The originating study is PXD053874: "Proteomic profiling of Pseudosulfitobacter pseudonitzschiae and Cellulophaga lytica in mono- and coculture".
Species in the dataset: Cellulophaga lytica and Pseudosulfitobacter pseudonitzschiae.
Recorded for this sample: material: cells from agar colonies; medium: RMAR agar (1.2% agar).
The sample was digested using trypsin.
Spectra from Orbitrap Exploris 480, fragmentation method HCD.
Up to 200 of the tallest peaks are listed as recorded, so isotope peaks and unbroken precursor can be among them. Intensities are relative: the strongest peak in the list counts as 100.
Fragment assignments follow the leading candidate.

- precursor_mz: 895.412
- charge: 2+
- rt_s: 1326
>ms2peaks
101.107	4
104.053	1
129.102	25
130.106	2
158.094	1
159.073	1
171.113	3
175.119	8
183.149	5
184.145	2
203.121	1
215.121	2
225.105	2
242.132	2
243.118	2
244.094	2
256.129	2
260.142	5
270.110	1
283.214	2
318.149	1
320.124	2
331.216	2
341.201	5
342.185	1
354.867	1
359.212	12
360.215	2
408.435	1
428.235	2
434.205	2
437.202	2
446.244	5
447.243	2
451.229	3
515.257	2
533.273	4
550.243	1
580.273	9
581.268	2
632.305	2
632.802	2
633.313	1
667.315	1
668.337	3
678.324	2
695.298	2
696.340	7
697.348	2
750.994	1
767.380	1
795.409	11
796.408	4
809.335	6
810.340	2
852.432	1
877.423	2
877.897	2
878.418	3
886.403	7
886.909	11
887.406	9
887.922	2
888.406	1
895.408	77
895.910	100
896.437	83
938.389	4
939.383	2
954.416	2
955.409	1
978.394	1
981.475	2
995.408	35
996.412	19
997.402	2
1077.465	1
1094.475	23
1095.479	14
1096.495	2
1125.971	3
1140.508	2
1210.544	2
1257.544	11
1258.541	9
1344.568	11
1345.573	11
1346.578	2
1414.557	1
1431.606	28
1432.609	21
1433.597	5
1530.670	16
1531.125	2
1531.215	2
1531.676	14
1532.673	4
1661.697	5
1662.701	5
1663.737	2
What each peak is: 175.119: y1, 451.229: y3, 580.273: y4, 695.298: y5, 809.335: y6, 938.389: y7, 995.408: y8, 1094.475: y9, 1257.544: y10, 1344.568: y11, 1431.606: y12, 1530.670: y13, 1661.697: y14, 260.142: b2, 359.212: b3, 446.244: b4, 533.273: b5, 696.340: b6, 795.409: b7, 852.432: b8, 981.475: b9, 1210.544: b11, 158.094: y1-NH3, 434.205: y3-NH3, 978.394: y8-NH3, 1077.465: y9-NH3, 1414.557: y12-NH3, 242.132: b2-H2O, 243.118: b2-NH3, 341.201: b3-H2O, 342.185: b3-NH3, 428.235: b4-H2O, 515.257: b5-H2O, 678.324: b6-H2O, 101.107: a1, 331.216: a3, 886.403: p-H2O++, 886.909: p-NH3++, 895.408: p++, 244.094: int. EN, 318.149: int. MVS, 437.202: int. VSSY, 104.053: imm. M, 360.215: b3 iso1, 697.348: b6 iso1, 796.408: b7 iso1, 810.340: y6 iso1, 887.406: p-NH3++ iso1, 895.910: p++ iso1, 996.412: y8 iso1, 1095.479: y9 iso1, 1258.541: y10 iso1, 1345.573: y11 iso1, 1346.578: y11 iso2, 1432.609: y12 iso1, 1531.676: y13 iso1, 1532.673: y13 iso2, 1662.701: y14 iso1
Likeliest peptide: KMVSSYVGENDEFER, probability 99%
Modifications: none | Chemical formula: C76H116N20O28S | Monoisotopic mass: 1788.7989 Da | Backbone bonds with an ion: 13 of 14 | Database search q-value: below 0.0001 | Source protein: 3-oxoacid CoA-transferase, A subunit (Celly_1412, F0RHX5) | Organism: Cellulophaga lytica | Neutral mass: 1788.809 Da